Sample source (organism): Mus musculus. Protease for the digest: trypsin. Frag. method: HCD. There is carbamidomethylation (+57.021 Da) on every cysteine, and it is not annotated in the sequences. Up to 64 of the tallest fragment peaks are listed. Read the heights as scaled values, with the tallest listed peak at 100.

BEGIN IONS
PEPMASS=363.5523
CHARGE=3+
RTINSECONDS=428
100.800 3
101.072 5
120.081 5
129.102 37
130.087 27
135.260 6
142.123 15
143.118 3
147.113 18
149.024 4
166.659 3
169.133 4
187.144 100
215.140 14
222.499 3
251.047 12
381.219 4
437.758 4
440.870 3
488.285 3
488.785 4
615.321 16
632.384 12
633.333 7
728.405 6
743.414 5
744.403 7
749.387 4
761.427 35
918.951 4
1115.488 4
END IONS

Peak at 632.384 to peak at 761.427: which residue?
The residue mass of glutamate (E) is 129.043, which matches the gap of 129.043.

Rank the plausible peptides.
* ITIENRSKK, probability 99%

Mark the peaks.
a2	187.144
y1-H2O	129.102
y6	761.427
y1-NH3	130.087
y1	147.113
b2	215.140
y5	632.384
y6-NH3	744.403
y6-H2O	743.414
y6^2+	381.219
y8^2+ M+1	488.785
y7^2+	437.758
y8^2+	488.285